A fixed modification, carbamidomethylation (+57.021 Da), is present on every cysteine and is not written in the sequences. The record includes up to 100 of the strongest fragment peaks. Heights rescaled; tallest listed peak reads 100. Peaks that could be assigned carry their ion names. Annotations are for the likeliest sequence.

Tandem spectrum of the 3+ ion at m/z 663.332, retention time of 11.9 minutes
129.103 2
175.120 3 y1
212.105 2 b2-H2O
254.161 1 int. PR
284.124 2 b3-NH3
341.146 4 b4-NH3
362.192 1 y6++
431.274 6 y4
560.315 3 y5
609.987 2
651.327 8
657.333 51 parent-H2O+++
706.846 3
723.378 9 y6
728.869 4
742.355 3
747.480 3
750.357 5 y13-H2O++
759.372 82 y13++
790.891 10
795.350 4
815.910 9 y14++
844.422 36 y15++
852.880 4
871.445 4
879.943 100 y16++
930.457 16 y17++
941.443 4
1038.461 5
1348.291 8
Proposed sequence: QTAGLPRPEGEEYEGAKR 99%
Chemical formula: C84H134N26O30 | Theoretical neutral mass: 1986.9759 Da | Share of listed intensity explained: 84% | Backbone bonds with an ion: 9 of 17 | Organism: Toxoplasma gondii | Precursor neutral mass: 1986.974 Da | Residues whose order the peaks leave open: P6-E12, G15-K17

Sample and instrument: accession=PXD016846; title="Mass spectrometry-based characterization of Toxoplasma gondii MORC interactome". Species in the dataset: Toxoplasma gondii RH and Toxoplasma gondii PRU. The study asks which proteins bind the Toxoplasma gondii MORC protein, a transcriptional repressor of sexual commitment. HA-Flag-tagged MORC was affinity purified from tachyzoites of two strains (RH and Pru, both lacking ku80), and the co-purified proteins were separated by gel and identified by tandem mass spectrometry. Sample details: genotype: HA-Flag-tagged MORC, ku80 knockout; material: parasite cell extract, affinity purified eluate gel band; treatment: anti-FLAG pull-down of MORC. Peptides were generated by digestion with trypsin.